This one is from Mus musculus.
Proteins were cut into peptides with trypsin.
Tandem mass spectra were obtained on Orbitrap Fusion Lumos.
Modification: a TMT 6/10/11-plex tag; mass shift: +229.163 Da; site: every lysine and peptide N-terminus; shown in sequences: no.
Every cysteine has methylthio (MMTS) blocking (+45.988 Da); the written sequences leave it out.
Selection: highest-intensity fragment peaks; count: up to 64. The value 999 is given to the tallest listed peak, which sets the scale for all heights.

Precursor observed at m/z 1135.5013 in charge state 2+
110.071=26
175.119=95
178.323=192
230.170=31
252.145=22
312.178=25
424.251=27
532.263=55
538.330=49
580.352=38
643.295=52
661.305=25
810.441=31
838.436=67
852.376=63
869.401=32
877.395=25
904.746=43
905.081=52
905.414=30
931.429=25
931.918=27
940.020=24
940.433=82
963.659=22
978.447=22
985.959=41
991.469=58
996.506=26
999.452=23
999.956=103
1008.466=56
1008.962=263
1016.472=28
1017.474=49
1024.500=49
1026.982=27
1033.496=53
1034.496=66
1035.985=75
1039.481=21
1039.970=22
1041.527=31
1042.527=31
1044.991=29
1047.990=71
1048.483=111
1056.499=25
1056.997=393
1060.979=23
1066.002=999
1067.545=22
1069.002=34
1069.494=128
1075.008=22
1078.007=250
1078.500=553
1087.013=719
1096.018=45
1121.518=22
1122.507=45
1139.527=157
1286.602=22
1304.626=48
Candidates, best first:
- GHREEGEDFS[+79.9663]REYGHR (prob. 0.90)
Chemical formula: C89[13C]4H138N30[15N]O34P; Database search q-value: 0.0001; Measured neutral mass: 2268.988 Da; Order not shown by the fragments: G1-H2, G6-E7, S10-R11, Y13-G14
Peak annotations: imm. H (110.071), y_1 (175.119), intact tag (230.170), y_2 (312.178), b_2 (424.251), y_4 (532.263), b_3 (580.352), y_5-H2O (643.295), y_5 (661.305), a_5 (810.441), b_5 (838.436), a_7 (996.506), b_15-H3PO4++ (999.452), b_7 (1024.500), y_8-H3PO4 (1033.496), y_8-H3PO4 isotope (1034.496), b_8-H2O (1121.518), b_8-NH3 (1122.507), b_8 (1139.527), b_9 (1286.602)